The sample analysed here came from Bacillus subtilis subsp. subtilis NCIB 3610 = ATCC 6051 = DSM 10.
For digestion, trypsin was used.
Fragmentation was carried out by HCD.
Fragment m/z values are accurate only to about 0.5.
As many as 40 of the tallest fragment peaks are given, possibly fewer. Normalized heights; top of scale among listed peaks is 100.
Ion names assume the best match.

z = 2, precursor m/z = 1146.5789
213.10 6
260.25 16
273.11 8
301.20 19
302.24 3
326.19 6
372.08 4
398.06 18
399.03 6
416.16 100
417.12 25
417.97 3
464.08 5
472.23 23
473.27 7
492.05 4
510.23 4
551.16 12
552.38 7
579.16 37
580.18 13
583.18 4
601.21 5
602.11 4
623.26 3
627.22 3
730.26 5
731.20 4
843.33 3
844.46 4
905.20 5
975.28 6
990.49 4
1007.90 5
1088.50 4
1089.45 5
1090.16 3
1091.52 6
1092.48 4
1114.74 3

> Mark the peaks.
y2 +IK = 260.25; y4 +PD = 472.23; y5 +E = 601.21; y6 +E = 730.26; y7 +L = 843.33; y8 +F = 990.49; y9 +T = 1091.52; b3 +DYH = 416.16; b4 +Y = 579.16; b8 = 975.28; b9 +L = 1088.50; y5-18 = 583.18; b3-18 = 398.06; a4 = 551.16; b3-18+i = 399.03; b3+i = 417.12; y4+i = 473.27; b4+i = 580.18; y9+i = 1092.48

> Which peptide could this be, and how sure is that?
DYHYPDLALLTFLEEPDIK
Assignment confidence: firm, 99%
Next best: none in contention

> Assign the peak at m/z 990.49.
The ion observed at m/z 990.49 is y8. It represents the last 8 residues (FLEEPDIK), charge 1+.

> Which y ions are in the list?
y2, y4, y5, y6, y7, y8 and y9.

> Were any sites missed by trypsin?
Missed sites: 0.

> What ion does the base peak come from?
The ion b3 gives the peak at m/z 416.16; it corresponds to the first 3 residues (DYH), charge 1+.